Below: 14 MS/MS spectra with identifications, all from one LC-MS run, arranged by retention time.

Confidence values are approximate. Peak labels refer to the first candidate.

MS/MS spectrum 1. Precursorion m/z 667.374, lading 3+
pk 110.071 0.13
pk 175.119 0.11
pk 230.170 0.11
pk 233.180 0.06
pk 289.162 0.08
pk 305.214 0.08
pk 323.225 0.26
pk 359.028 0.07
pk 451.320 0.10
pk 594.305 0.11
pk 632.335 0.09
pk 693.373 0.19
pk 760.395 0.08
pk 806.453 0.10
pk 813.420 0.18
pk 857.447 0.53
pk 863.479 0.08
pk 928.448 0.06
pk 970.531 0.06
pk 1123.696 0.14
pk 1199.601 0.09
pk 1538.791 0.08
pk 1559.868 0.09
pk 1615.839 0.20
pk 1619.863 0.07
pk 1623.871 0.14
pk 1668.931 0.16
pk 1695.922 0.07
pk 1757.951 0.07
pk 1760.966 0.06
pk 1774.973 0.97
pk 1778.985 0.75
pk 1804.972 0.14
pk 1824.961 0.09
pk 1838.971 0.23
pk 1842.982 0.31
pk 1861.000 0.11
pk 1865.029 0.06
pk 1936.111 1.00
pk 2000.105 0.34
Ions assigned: 175.119: y(1), 289.162: y(3), 305.214: intact tag, 813.420: y(8)-CH4SO, 928.448: y(9)-CH4SO, 1123.696: b(5), 1199.601: y(12)-CH4SO, 2000.105: prec
Assignment: (tmtpro)-K(tmtpro)ATVDM(ox)LQAEGGR (probable, 90%)
Formula: C72[13C]14H148N20[15N]4O27S | Monoisotopic mass: 1999.1018 Da | Order not fixed by the main ion series: K1-D5, M6-E10

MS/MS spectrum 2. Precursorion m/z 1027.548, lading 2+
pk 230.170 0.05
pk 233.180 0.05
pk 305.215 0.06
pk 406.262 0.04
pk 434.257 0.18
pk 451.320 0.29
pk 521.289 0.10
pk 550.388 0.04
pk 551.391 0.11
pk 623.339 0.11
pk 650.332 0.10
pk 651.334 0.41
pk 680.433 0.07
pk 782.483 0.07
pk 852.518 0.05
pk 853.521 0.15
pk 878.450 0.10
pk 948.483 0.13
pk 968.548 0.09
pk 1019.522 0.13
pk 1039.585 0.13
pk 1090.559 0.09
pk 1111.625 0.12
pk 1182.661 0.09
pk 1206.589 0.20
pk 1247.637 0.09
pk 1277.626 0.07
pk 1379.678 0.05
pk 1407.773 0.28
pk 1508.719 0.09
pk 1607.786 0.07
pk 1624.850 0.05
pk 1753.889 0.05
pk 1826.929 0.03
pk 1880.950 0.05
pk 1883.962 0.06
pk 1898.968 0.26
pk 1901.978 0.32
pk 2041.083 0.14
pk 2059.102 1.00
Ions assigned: 305.215: intact tag, 406.262: a(1), 434.257: b(1), 451.320: y(1), 521.289: b(2), 550.388: y(2), 650.332: b(3)
Assignment: (tmtpro)-ESEPQAAADATEVK(tmtpro) (probable, 90%)
Formula: C75[13C]14H146N18[15N]4O32 | Monoisotopic mass: 2053.0825 Da | Order not fixed by the main ion series: P4-E12

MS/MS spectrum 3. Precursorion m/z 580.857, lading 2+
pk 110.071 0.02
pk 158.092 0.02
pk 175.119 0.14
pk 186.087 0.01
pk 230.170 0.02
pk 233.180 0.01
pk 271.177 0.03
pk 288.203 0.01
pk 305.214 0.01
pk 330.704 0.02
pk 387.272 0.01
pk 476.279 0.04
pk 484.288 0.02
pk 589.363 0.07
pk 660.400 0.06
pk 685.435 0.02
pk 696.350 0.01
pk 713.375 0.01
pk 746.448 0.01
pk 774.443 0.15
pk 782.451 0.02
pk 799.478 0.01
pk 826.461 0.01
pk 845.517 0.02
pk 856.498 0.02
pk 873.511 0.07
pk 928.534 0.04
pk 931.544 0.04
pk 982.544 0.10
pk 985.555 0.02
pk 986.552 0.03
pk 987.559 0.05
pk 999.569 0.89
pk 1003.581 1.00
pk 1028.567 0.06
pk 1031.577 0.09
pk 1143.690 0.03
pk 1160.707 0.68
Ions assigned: 158.092: y(1)-NH3, 175.119: y(1), 271.177: y(2)-NH3, 288.203: y(2), 305.214: intact tag, 387.272: y(3), 476.279: b(2), 484.288: y(4)-NH3, 589.363: b(3), 660.400: b(4), 685.435: y(6), 746.448: a(5), 774.443: b(5), 782.451: y(7)-NH3, 799.478: y(7), 845.517: a(6), 873.511: b(6), 1160.707: prec
Assignment: (tmtpro)-GNLANVIR (secure, 99%)
Formula: C44[13C]7H90N14[15N]2O14 | Monoisotopic mass: 1159.6998 Da | Order not fixed by the main ion series: none

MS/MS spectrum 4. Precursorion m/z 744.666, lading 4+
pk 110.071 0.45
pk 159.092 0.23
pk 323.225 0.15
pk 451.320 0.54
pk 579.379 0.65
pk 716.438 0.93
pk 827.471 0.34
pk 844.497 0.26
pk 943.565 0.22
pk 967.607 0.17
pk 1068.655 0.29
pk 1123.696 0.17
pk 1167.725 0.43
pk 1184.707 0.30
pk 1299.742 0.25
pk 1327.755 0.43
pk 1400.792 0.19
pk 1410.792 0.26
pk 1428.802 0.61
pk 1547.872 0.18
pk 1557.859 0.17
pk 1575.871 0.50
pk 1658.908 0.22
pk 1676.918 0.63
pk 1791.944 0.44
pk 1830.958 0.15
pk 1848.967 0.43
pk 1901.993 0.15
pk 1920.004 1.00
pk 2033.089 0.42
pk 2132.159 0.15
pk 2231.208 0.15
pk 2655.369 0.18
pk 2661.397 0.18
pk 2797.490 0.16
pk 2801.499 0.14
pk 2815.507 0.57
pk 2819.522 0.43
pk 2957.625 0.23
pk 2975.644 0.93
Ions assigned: 110.071: imm(H), 451.320: y(1), 579.379: y(2), 716.438: y(3), 827.471: y(4)-NH3, 844.497: y(4), 943.565: y(5), 967.607: b(3), 1068.655: b(4), 1167.725: b(5), 1184.707: y(8), 1299.742: y(9), 1327.755: b(6), 1400.792: y(10), 1410.792: b(7)-H2O, 1428.802: b(7), 1547.872: a(8), 1557.859: b(8)-H2O, 1575.871: b(8), 1658.908: b(9)-H2O, 1676.918: b(9), 1791.944: b(10), 1830.958: b(11)-H2O, 1848.967: b(11), 1901.993: b(12)-H2O, 1920.004: b(12), 2033.089: b(13), 2132.159: b(14), 2975.644: prec
Assignment: (tmtpro)-K(tmtpro)TETVC(cam)TFTDGALVQHQK(tmtpro) (secure, 99%)
Formula: C112[13C]21H218N28[15N]6O39S | Monoisotopic mass: 2974.6368 Da | Order not fixed by the main ion series: K1-E3

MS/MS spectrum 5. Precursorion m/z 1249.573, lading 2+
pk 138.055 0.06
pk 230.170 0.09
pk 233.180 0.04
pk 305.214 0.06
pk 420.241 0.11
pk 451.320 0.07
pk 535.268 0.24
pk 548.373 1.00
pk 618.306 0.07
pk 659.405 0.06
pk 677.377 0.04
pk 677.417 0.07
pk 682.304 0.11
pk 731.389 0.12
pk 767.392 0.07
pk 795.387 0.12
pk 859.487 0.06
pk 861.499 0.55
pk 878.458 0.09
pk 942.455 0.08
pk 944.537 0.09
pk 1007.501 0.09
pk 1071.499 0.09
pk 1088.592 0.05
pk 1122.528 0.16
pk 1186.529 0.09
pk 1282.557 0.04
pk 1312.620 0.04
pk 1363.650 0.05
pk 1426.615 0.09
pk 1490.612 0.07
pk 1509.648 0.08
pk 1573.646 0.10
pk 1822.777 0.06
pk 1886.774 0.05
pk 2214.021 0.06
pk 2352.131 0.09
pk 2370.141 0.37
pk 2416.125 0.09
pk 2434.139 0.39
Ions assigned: 305.214: intact tag, 420.241: b(1), 451.320: y(1), 535.268: b(2), 548.373: y(2), 618.306: b(3)-CH4SO, 659.405: y(3)-H2O, 677.417: y(3), 682.304: b(3), 731.389: b(4)-CH4SO, 767.392: a(4), 795.387: b(4), 861.499: y(5), 878.458: b(5)-CH4SO, 942.455: b(5), 944.537: y(6)-CH4SO, 1007.501: b(6)-CH4SO, 1071.499: b(6), 1088.592: y(8)-CH4SO, 1122.528: b(7)-CH4SO, 1186.529: b(7), 1282.557: b(8)-CH4SO, 1312.620: y(9), 1363.650: y(10)-CH4SO, 1426.615: b(10)-CH4SO, 1490.612: b(10), 1573.646: b(11)-CH4SO, 1886.774: b(14)-CH4SO
Assignment: (tmtpro)-DDM(ox)IFEDC(cam)GSM(ox)PSEPK(tmtpro) (secure, 99%)
Formula: C92[13C]14H166N20[15N]4O38S3 | Monoisotopic mass: 2497.1308 Da | Order not fixed by the main ion series: C8-S10, P12-S13

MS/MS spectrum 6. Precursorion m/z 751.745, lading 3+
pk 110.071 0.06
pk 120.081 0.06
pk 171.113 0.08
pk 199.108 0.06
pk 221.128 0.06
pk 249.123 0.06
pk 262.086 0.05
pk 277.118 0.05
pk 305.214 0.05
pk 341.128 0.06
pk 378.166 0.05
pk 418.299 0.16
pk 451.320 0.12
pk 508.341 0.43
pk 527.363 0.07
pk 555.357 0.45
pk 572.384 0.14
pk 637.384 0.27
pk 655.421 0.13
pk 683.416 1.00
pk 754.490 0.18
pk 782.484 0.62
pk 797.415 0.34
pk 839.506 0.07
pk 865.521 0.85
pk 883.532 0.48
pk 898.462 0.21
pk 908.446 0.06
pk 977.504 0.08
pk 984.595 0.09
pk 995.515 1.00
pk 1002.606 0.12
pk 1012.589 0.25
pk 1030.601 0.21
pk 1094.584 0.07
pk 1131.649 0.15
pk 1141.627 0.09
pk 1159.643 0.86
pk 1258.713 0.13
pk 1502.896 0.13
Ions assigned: 110.071: imm(H), 120.081: imm(F), 171.113: int PT-CO, 199.108: int PT, 221.128: int TF-CO, 249.123: int TF, 262.086: int TC(cam), 277.118: int FE, 305.214: intact tag, 378.166: int TFE, 418.299: b(1), 451.320: y(1), 508.341: y(2), 527.363: a(2), 555.357: b(2), 637.384: y(3), 655.421: a(3), 683.416: b(3), 754.490: a(4), 782.484: b(4), 797.415: y(4), 865.521: b(5)-H2O, 883.532: b(5), 898.462: y(5), 977.504: y(6)-H2O, 995.515: y(6), 1002.606: a(6), 1012.589: b(6)-H2O, 1030.601: b(6), 1094.584: y(7), 1131.649: a(7), 1141.627: b(7)-H2O, 1159.643: b(7), 1258.713: b(8)
Assignment: (tmtpro)-LHQVTFEVPTC(cam)EGK(tmtpro) (secure, 99%)
Formula: C88[13C]14H163N21[15N]4O29S | Monoisotopic mass: 2252.2120 Da | Order not fixed by the main ion series: none

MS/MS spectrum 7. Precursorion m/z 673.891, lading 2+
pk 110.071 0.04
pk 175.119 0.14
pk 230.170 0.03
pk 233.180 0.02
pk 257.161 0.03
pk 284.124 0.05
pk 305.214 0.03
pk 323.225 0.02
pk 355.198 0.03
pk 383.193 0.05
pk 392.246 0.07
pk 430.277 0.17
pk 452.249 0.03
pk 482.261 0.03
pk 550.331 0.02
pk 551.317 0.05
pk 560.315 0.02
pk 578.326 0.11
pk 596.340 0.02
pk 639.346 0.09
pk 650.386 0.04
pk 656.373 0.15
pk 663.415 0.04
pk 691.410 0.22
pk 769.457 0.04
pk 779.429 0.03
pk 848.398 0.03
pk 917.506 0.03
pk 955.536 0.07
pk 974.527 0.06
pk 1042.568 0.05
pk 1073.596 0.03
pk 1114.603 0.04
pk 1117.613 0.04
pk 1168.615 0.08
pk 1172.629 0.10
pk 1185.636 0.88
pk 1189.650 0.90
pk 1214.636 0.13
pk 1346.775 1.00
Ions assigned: 175.119: y(1), 257.161: y(2)-NH3, 284.124: int PEG, 305.214: intact tag, 383.193: int PEGV, 392.246: b(1), 430.277: y(4), 482.261: int PEGVV, 550.331: a(2), 560.315: b(2)-H2O, 578.326: b(2), 639.346: y(6)-NH3, 656.373: y(6), 663.415: a(3), 691.410: b(3), 769.457: y(7), 917.506: b(5), 955.536: y(8), 974.527: b(6), 1073.596: b(7), 1346.775: prec
Assignment: (tmtpro)-SWIPEGVVR (secure, 99%)
Formula: C56[13C]7H100N14[15N]2O16 | Monoisotopic mass: 1345.7679 Da | Order not fixed by the main ion series: P4-E5

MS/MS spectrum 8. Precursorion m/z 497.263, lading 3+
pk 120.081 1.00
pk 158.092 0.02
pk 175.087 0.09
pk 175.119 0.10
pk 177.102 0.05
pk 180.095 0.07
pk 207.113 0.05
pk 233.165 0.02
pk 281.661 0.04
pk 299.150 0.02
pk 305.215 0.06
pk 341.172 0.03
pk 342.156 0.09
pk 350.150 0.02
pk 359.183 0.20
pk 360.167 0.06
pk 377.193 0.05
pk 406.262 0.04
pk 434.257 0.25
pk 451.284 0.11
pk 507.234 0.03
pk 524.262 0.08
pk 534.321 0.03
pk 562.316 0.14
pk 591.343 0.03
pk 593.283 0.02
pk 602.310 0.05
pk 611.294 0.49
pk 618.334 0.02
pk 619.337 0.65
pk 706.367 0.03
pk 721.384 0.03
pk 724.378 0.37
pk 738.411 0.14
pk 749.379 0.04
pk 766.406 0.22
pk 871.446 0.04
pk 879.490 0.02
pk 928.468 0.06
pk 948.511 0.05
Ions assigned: 120.081: imm(F), 158.092: y(1)-NH3, 175.119: y(1), 305.215: intact tag, 350.150: int YW, 406.262: a(1), 434.257: b(1), 507.234: y(3)-NH3, 524.262: y(3), 534.321: a(2), 562.316: b(2), 591.343: a(3), 593.283: y(4)-H2O, 602.310: b(3)-NH3, 611.294: y(4), 619.337: b(3), 706.367: y(5)-H2O, 724.378: y(5), 738.411: a(4), 749.379: b(4)-NH3, 766.406: b(4), 871.446: y(6), 879.490: b(5), 928.468: y(7), 948.511: b(6)-H2O
Assignment: (tmtpro)-EQGFLSYWR (secure, 99%)
Formula: C64[13C]7H101N15[15N]2O18 | Monoisotopic mass: 1488.7686 Da | Order not fixed by the main ion series: Y7-W8

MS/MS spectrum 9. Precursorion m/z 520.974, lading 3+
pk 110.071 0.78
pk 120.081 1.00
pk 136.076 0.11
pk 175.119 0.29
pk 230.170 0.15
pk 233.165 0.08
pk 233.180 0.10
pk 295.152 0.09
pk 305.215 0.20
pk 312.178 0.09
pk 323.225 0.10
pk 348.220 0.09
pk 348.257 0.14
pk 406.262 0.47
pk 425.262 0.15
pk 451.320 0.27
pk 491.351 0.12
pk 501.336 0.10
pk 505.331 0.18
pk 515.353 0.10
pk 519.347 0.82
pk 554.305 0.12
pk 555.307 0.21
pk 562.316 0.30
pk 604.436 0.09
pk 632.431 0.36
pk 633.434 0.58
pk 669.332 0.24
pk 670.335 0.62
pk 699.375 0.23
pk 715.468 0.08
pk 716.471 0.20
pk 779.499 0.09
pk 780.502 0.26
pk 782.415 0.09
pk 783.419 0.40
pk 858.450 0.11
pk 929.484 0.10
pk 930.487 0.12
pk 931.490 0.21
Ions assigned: 110.071: imm(H), 120.081: imm(F), 175.119: y(1), 295.152: y(2)-NH3, 305.215: intact tag, 312.178: y(2), 406.262: b(1), 425.262: y(3), 491.351: a(2), 501.336: b(2)-H2O, 519.347: b(2), 554.305: y(4), 604.436: a(3), 632.431: b(3), 669.332: y(5), 779.499: b(4), 782.415: y(6), 929.484: y(7)
Assignment: (tmtpro)-TILFIDEIHR (secure, 99%)
Formula: C66[13C]7H118N16[15N]2O19 | Monoisotopic mass: 1559.8996 Da | Order not fixed by the main ion series: none

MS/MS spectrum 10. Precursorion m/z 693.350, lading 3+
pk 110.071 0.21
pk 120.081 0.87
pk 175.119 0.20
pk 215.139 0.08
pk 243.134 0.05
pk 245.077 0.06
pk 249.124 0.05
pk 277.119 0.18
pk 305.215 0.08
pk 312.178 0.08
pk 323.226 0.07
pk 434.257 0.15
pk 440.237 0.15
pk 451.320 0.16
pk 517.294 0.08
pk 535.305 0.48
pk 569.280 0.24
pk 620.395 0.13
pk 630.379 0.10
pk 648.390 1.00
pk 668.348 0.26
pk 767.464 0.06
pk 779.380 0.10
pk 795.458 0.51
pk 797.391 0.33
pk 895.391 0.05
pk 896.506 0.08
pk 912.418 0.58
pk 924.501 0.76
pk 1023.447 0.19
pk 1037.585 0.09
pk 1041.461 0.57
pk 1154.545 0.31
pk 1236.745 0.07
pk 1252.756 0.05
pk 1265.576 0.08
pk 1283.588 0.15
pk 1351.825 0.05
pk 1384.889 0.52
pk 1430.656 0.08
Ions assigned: 110.071: imm(H), 120.081: imm(F), 175.119: y(1), 215.139: int TI, 243.134: int EL, 245.077: int ED, 249.124: int FE-CO, 277.119: int FE, 305.215: intact tag, 312.178: y(2), 434.257: b(1), 440.237: y(3), 517.294: b(2)-H2O, 535.305: b(2), 569.280: y(4), 620.395: a(3), 630.379: b(3)-H2O, 648.390: b(3), 668.348: y(5), 767.464: a(4), 779.380: y(6)-H2O, 795.458: b(4), 797.391: y(6), 895.391: y(7)-NH3, 896.506: a(5), 912.418: y(7), 924.501: b(5), 1023.447: y(8)-H2O, 1037.585: b(6), 1041.461: y(8), 1154.545: y(9), 1265.576: y(10)-H2O, 1283.588: y(10), 1430.656: y(11)
Assignment: (tmtpro)-ETIFELEDEVEQHR (secure, 99%)
Formula: C84[13C]7H141N21[15N]2O32 | Monoisotopic mass: 2077.0289 Da | Order not fixed by the main ion series: none

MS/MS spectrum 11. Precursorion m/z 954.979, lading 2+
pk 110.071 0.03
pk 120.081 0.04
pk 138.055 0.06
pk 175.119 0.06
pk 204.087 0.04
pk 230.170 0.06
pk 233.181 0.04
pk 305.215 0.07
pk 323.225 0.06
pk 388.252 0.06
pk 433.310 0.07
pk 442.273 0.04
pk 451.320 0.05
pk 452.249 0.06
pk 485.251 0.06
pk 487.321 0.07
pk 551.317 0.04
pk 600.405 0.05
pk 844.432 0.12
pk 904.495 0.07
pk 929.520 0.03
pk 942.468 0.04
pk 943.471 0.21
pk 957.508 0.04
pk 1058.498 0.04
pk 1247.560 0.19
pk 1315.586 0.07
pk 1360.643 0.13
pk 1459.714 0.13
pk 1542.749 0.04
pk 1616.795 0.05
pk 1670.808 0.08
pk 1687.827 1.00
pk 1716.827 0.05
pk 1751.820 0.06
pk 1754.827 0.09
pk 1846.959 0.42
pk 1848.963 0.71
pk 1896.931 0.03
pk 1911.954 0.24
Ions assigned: 120.081: imm(F), 175.119: y(1), 305.215: intact tag, 452.249: b(1), 485.251: y(3), 487.321: b(2)-CH4SO, 551.317: b(2), 600.405: b(3)-CH4SO, 942.468: y(8), 1716.827: b(13)-H2O
Assignment: (tmtpro)-M(ox)VIGMDVAASEFYR (probable, 90%)
Formula: C78[13C]7H134N18[15N]2O25S2 | Monoisotopic mass: 1907.9446 Da | Order not fixed by the main ion series: I3-D6, V7-E11, F12-Y13

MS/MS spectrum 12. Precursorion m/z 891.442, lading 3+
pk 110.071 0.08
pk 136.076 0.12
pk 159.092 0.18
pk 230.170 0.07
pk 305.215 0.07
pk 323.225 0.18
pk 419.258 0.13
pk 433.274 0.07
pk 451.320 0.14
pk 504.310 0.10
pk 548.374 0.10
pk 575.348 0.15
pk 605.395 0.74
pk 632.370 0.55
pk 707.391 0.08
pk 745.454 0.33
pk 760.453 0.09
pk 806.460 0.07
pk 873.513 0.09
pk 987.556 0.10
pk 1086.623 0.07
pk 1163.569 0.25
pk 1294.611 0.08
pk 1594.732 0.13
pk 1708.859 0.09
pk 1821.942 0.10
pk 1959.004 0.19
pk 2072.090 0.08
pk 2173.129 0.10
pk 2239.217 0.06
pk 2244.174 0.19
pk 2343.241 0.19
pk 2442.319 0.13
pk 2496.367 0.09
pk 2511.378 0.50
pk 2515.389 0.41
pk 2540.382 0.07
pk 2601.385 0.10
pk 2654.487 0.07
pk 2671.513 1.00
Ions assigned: 159.092: imm(W), 305.215: intact tag, 419.258: b(1), 451.320: y(1), 605.395: y(3), 1163.569: b(8), 1294.611: b(9), 1594.732: b(11)
Assignment: (tmtpro)-NPDGTM(ox)NLMNWEC(cam)AIPGK(tmtpro) (probable, 90%)
Formula: C102[13C]14H184N26[15N]4O35S3 | Monoisotopic mass: 2671.3054 Da | Order not fixed by the main ion series: P2-L8, N10-W11, E12-I15, P16-G17

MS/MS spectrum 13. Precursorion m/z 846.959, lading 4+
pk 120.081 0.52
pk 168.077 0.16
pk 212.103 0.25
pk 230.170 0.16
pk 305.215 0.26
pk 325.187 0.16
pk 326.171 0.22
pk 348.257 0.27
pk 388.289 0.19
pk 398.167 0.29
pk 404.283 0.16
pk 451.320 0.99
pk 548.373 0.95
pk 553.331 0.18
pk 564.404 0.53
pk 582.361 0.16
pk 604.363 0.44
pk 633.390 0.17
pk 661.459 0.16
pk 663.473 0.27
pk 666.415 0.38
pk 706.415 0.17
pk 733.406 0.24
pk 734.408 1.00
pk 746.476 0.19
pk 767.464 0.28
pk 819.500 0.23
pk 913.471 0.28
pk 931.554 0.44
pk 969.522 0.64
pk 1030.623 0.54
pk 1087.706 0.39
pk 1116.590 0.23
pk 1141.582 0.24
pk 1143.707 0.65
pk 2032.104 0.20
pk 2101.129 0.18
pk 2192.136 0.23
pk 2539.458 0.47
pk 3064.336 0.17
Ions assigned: 120.081: imm(F), 305.215: intact tag, 404.283: b(1), 451.320: y(1), 582.361: y(2), 633.390: b(3), 746.476: b(4), 2032.104: b(15), 2192.136: b(16)
Assignment: (tmtpro)-VTQILQSPAFREDLEC(cam)LIQEQMK(tmtpro) (probable, 90%)
Formula: C136[13C]14H248N34[15N]4O45S2 | Monoisotopic mass: 3383.8078 Da | Order not fixed by the main ion series: T2-Q3, L5-E15, L17-Q21
Probable co-eluting peptide: (tmtpro)-VTIAQGGVLPNIQAVLLPK(tmtpro) (3+, m/z 847.20): 548.373: y(2), 661.459: y(3), 931.554: b(7), 1030.623: b(8), 1143.707: b(9)

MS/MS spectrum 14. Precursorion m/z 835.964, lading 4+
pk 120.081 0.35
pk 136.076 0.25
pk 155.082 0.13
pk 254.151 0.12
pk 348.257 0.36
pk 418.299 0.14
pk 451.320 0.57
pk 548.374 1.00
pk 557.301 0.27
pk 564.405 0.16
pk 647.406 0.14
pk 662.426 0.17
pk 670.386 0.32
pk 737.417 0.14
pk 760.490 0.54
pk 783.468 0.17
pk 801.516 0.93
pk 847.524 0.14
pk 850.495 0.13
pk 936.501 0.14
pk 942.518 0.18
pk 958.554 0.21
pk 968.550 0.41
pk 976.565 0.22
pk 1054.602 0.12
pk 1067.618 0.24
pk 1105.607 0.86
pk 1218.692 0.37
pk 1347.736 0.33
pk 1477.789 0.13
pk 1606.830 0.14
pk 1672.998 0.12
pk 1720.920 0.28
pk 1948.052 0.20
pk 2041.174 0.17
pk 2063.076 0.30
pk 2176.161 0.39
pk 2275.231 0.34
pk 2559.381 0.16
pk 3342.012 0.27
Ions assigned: 557.301: b(2), 670.386: b(3), 783.468: b(4), 968.550: b(6), 1067.618: b(7), 1477.789: y(12), 1606.830: y(13)
Assignment: (tmtpro)-HDLIGQVVLDNLLELAEQPPDRPLWR (probable, 90%)
Formula: C145[13C]7H243N39[15N]2O43 | Monoisotopic mass: 3339.8264 Da | Order not fixed by the main ion series: H1-D2, G5-Q6, V8-L13, L15-R26
Probable co-eluting peptide: (tmtpro)-LGTAISEEIEFIVPGVPK(tmtpro) (3+, m/z 836.49): 451.320: y(1), 548.374: y(2), 647.406: b(4), 760.490: b(5), 801.516: y(5), 847.524: b(6), 976.565: b(7), 1105.607: b(8), 1218.692: b(9), 1347.736: b(10)

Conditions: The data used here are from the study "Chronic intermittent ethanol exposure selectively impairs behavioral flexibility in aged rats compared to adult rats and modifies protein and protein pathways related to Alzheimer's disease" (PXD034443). Sample source (organism): Rattus norvegicus. Conditions of this sample: material: hippocampus; time: aged (70 weeks old at start); tmt mix: ethanol gavage and water gavage rats; fraction: 7. The protease here was trypsin. Note that the instrument was Q Exactive HF.